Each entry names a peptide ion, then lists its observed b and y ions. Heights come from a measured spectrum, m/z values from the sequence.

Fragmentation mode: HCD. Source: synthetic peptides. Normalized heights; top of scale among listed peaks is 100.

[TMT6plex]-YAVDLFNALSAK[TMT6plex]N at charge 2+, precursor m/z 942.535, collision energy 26
393.23 24 b1
464.27 22 b2
490.32 14 y2
561.36 10 y3
563.34 30 b3
648.39 28 y4
678.37 80 b4
761.47 11 y5
791.45 24 b5
832.51 11 y6
876.51 100 b12^2+
938.52 17 b6
946.55 19 y7
1052.56 7 b7
1093.62 13 y8
1123.60 8 b8
1206.70 25 y9
1236.68 7 b9
1321.73 7 y10
1420.80 3 y11

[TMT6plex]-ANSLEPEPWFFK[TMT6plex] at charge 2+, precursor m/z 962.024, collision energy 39
301.21 26 b1
376.28 65 y1
415.25 23 b2
502.28 59 b3
523.34 43 y2
615.37 43 b4
670.41 37 y3
744.41 100 b5
841.46 6 b6
856.49 6 y4
953.54 74 y5
970.50 28 b7
1082.59 3 y6
1179.64 44 y7
1253.64 4 b9
1308.68 6 y8
1400.70 6 b10

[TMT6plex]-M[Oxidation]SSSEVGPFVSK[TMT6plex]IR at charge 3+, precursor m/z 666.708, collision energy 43
175.12 100 y1
288.20 12 y2
323.23 6 y3^2+
366.75 7 y4^2+
377.21 9 b1
416.28 7 y5^2+
464.24 3 b2
489.82 3 y6^2+
538.34 42 y7^2+
551.27 5 b3
566.86 48 y8^2+
616.39 29 y9^2+
638.30 6 b4
680.91 6 y10^2+
724.43 11 y11^2+
732.49 26 y4
767.34 16 b5
767.94 20 y12^2+
811.46 12 y13^2+
831.56 14 y5
866.41 3 b6
923.43 6 b7
978.63 11 y6
1075.68 24 y7
1132.70 41 y8
1231.77 10 y9
1360.81 3 y10

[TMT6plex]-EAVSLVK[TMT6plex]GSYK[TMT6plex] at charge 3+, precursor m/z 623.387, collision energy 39
359.21 100 b1
376.28 55 y1
430.25 85 b2
520.83 38 y5^2+
529.32 56 b3
539.34 22 y2
570.36 25 y6^2+
593.38 36 b7^2+
616.35 53 b4
621.89 11 b8^2+
626.37 22 y3
626.91 17 y7^2+
665.41 16 b9^2+
670.42 42 y8^2+
683.39 75 y4
719.96 17 y9^2+
729.43 36 b5
746.94 6 b10^2+
755.47 38 y10^2+
828.50 26 b6
1040.65 13 y5
1139.72 4 y6
1252.80 2 y7
1339.83 4 y8

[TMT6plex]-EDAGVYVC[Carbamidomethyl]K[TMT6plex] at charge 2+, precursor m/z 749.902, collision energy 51
359.21 37 b1
376.28 11 y1
474.24 100 b2
536.31 10 y2
545.28 34 b3
602.30 69 b4
635.37 3 y3
701.37 15 b5
798.44 1 y4
864.43 3 b6

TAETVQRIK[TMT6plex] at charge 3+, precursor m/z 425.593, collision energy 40
173.09 68 b2
302.13 11 b3
323.23 8 y3^2+
376.28 100 y1
387.26 23 y4^2+
436.80 25 y5^2+
487.32 58 y6^2+
489.36 58 y2
551.84 63 y7^2+
587.36 28 y8^2+
872.59 3 y5

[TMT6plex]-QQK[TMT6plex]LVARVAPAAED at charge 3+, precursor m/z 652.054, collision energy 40
134.04 65 y1
263.09 22 y2
334.12 17 y3
358.23 83 b1
422.28 83 b3^2+
478.82 85 b4^2+
486.29 17 b2
502.21 70 y5
528.35 100 b5^2+
563.87 57 b6^2+
573.25 17 y6
641.92 50 b7^2+
691.46 30 b8^2+
726.97 59 b9^2+
734.94 22 y12^2+
775.50 28 b10^2+
798.97 30 y13^2+
811.02 100 b11^2+
846.54 61 b12^2+
998.53 26 y10
1111.61 24 y11

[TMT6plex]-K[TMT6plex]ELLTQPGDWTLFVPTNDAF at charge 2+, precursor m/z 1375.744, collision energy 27
466.19 2 y4
587.43 2 b1
664.29 100 y6
716.47 2 b2
763.36 17 y7
813.97 5 b10^2+
829.55 3 b3
864.49 15 b11^2+
910.43 3 y8
921.03 31 b12^2+
942.64 5 b4
994.57 63 b13^2+
1023.51 1 y9
1044.10 64 b14^2+
1171.75 22 b6
1200.17 1 b17^2+
1257.69 6 b18^2+
1293.20 4 b19^2+
1310.64 2 y11
1440.85 8 b9
1579.74 3 y14
1626.93 1 b10
1727.97 1 b11
1841.06 2 b12
1988.13 2 b13

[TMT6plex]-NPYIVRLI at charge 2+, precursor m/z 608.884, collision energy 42
132.10 3 y1
245.19 8 y2
344.21 100 b1
401.29 9 y3
441.27 12 b2
486.80 24 b6^2+
500.36 12 y4
543.34 2 b7^2+
604.33 63 b3
613.44 8 y5
717.41 47 b4
776.50 7 y6
816.48 15 b5
873.56 51 y7

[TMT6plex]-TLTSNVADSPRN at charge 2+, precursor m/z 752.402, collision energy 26
331.22 7 b1
386.21 6 y3
444.30 8 b2
473.25 78 y4
545.35 5 b3
588.27 3 y5
632.38 3 b4
659.31 3 y6
686.38 16 b11^2+
746.42 6 b5
845.49 8 b6
872.42 3 y8
916.53 6 b7
959.45 5 y9
1031.56 100 b8
1060.50 9 y10
1118.59 13 b9
1173.59 8 y11

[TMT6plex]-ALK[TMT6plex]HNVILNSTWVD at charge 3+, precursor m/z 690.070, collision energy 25
233.11 41 y2
419.19 12 y3
454.81 2 b4^2+
511.83 3 b5^2+
520.24 1 y4
561.36 15 b6^2+
617.91 25 b7^2+
674.45 25 b8^2+
731.47 20 b9^2+
771.55 1 b3
774.98 16 b10^2+
825.51 100 b11^2+
918.55 41 b12^2+

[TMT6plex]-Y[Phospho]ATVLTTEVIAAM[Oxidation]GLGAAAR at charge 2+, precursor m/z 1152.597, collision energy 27
175.12 69 y1
246.16 18 y2
317.19 14 y3
445.25 21 y5
473.20 33 b1
544.24 37 b2
615.36 33 y7
645.28 43 b3
744.35 84 b4
762.39 22 y8
833.43 49 y9
857.44 100 b5
904.47 77 y10
958.48 22 b6
1017.55 54 y11
1116.62 36 y12
1188.58 40 b8
1245.66 30 y13
1287.64 56 b9
1346.71 30 y14
1400.73 55 b10
1447.76 48 y15
1471.76 29 b11
1560.84 51 y16
1760.96 22 y18